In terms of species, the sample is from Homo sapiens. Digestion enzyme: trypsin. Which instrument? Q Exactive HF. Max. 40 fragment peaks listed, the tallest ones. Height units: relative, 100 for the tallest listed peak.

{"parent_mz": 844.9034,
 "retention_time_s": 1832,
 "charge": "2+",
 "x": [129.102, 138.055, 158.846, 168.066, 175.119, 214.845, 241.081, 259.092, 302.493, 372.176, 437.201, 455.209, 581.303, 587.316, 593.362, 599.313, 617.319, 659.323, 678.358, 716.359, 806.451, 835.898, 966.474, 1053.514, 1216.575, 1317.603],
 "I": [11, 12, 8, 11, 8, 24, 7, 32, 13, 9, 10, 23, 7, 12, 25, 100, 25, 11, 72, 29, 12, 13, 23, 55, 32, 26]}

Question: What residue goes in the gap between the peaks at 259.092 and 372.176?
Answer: Gap 113.084: leucine or isoleucine (L/I), residue mass 113.084.

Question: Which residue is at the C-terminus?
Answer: R, that is, arginine.

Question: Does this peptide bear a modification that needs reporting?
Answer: Yes. Modification list: carbamidomethylation on C7.

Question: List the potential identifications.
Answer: {"EEITYSC(+57.02)KPGYVSR": 0.99}

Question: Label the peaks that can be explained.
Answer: 175.12 y(1) | 241.08 b(2)-H2O | 259.09 b(2) | 372.18 b(3) | 455.21 b(4)-H2O | 581.30 y(5) | 678.36 y(6) | 806.45 y(7) | 835.90 precursor-H2O++ | 966.47 y(8) | 1053.51 y(9) | 1216.58 y(10)

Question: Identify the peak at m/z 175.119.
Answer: m/z 175.119, ion y(1), the last residue (R), charge 1+.

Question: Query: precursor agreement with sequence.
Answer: Theory gives m/z 844.9011; the error is then +2.8 ppm.